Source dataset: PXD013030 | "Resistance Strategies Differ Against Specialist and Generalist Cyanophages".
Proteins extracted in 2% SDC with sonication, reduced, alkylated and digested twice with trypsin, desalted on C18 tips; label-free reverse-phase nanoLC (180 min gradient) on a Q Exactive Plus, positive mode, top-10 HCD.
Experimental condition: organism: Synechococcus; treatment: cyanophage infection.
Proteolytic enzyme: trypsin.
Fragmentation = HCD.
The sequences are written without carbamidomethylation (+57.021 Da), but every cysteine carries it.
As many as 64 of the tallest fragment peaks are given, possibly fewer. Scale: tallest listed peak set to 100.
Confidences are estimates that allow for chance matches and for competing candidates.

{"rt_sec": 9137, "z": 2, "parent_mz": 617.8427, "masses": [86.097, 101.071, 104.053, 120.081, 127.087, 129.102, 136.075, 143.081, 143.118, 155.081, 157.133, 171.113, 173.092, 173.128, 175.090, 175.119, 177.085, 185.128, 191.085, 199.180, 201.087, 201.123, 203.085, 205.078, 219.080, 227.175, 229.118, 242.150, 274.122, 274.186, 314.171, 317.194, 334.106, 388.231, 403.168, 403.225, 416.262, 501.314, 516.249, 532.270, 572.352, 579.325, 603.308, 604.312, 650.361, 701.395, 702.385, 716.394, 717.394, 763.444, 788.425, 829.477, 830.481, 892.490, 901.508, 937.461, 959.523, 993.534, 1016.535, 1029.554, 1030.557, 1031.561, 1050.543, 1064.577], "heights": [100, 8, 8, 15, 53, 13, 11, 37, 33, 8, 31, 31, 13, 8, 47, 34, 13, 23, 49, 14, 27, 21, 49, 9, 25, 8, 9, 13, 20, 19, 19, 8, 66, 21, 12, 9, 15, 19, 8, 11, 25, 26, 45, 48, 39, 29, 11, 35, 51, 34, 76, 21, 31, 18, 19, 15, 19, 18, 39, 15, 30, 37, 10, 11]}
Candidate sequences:
1. GLATELAYGAIR (99%)
Modified residues: none
Error: -0.7 ppm
Intensity explained: 24%
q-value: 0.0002
Residues the ladder does not order: G1-L2, G9-I11
Fragment annotation: 86.10: L/I immonium | 136.08: Y immonium | 143.12: a2 | 171.11: b2 | 175.12: y1 | 242.15: b3 | 314.17: int. ELA | 416.26: y4 | 579.33: y5 | 650.36: y6 | 763.44: y7 | 892.49: y8 | 993.53: y9 | 1064.58: y10
Probably co-isolated: AMAELIAEEVR/2 at m/z 616.32, with 203.09: b2 | 274.12: b3 | 274.19: y2 | 403.17: b4 | 516.25: b5 | 532.27: y4 | 603.31: y5 | 716.39: y6 | 829.48: y7 | 1029.55: y9